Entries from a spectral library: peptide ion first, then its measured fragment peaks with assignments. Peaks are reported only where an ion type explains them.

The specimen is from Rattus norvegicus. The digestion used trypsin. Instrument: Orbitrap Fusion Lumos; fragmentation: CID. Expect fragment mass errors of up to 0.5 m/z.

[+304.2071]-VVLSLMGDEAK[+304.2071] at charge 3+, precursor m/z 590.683
404.25	30	b1+
408.91	91	b5++
451.32	766	y1+
452.29	96	y1+ isotope
474.46	216	b6++
477.94	28	y6++
503.03	161	b7++
522.37	415	y2+
523.29	79	y2+ isotope
551.34	24	b8-H2O++
560.41	112	b8++
616.40	112	b3+
617.38	39	b3+ isotope
625.07	490	b9++
651.46	118	y3+
652.44	14	y3+ isotope
660.56	999	b10++
703.48	41	b4+
766.43	33	y4+
805.46	40	y5-H2O+
816.54	149	b5+
817.49	52	b5+ isotope
823.48	72	y5+
824.44	22	y5+ isotope
947.61	100	b6+
948.62	32	b6+ isotope
1004.60	49	b7+
1005.56	16	b7+ isotope
Confidence: 99%

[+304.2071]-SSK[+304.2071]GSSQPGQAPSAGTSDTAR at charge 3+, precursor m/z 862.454
347.20	156	y3+
528.48	59	b5++
571.91	86	b6++
635.95	999	b7++
658.53	135	y14++
707.27	128	y7+
708.24	35	y7+ isotope
712.97	119	b9++
777.04	644	b10++
778.34	59	y8+
812.56	823	b11++
904.58	34	b13++
944.44	33	y10-H2O+
962.43	862	y10+
963.43	313	y10+ isotope
1033.50	279	y11+
1034.50	140	y11+ isotope
1097.75	77	y20++
1114.63	49	a6+
1120.20	237	b18++
1142.66	37	b6+
1144.49	34	y12-NH3+
1197.16	42	b20-H2O++
1206.36	121	b20++
1218.62	67	y13+
1219.62	41	y13+ isotope
1270.74	178	b7+
1271.70	94	b7+ isotope
1298.61	37	y14-NH3+
1315.59	507	y14+
1316.61	249	y14+ isotope
Confidence: 99%

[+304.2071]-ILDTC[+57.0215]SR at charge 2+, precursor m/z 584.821
390.38	73	a1+
418.26	160	b1+
523.20	999	y4+
524.18	122	y4+ isotope
531.32	63	b2+
575.98	173	p-H2O++
646.37	932	b3+
647.41	100	b3+ isotope
733.28	27	y6-H2O+
747.47	50	b4+
751.32	163	y6+
752.27	23	y6+ isotope
907.46	55	b5+
994.48	47	b6+
Confidence: 85%
Alternative assignments: [+304.2071]-LLDTC[+57.0215]SR - 10%

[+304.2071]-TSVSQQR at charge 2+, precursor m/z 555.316
175.17	149	y1+
286.17	168	y2-NH3+
406.32	374	b1+
431.22	72	y3+
475.31	115	b2-H2O+
493.30	252	b2+
501.23	136	y4-NH3+
518.25	200	y4+
546.31	999	p-H2O++
564.31	109	a3+
574.33	187	b3-H2O+
592.36	815	b3+
617.40	120	y5+
661.38	128	b4-H2O+
679.43	480	b4+
704.37	577	y6+
789.43	187	b5-H2O+
807.44	560	b5+
907.56	80	a6+
935.51	625	b6+
936.45	129	b6+ isotope
Confidence: 99%